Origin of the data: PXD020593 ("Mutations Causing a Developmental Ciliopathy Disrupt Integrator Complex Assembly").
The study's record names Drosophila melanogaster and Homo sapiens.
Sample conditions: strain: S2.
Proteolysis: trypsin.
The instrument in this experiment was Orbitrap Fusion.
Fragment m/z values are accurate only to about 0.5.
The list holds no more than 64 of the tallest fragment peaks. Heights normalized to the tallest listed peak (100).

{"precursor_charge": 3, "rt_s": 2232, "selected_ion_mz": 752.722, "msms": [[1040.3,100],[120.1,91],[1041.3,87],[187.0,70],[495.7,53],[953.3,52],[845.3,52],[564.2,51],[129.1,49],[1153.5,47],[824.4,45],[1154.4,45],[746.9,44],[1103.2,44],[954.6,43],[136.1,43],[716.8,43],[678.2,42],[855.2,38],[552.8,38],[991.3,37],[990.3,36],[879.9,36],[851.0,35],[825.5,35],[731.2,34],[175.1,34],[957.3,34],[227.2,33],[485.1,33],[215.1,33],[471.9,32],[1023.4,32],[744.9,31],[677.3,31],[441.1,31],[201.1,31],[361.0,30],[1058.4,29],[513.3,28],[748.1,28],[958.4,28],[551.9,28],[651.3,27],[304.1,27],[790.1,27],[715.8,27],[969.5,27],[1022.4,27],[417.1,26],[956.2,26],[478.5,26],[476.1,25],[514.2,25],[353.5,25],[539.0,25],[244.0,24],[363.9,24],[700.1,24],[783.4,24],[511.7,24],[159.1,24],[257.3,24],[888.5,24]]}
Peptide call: NKQNM[Oxidation]VMQIISEFIFLER 0.85; NKQNMVM[Oxidation]QIISEFIFLER 0.10
Too few site-determining ions to place the modification firmly.
Modified residues: oxidation on M5
Elemental formula: C100H162N26O29S2
Calculated monoisotopic mass: 2255.1442 Da
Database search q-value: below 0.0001
From protein: Integrator complex subunit 15 (IntS15, Q9VPF9)
Protein positions: 41-58
Assignments (best match):
120.1	imm. F
175.1	y1
215.1	a2
304.1	y2
417.1	y3
485.1	b4
495.7	b8²⁺
551.9	b9²⁺
564.2	y4
677.3	y5
716.8	b12²⁺
731.2	b6
746.9	parent-H2O³⁺
790.1	b13²⁺
824.4	y6
953.3	y7
990.3	b8
1022.4	y8-H2O
1040.3	y8
1103.2	b9
1153.5	y9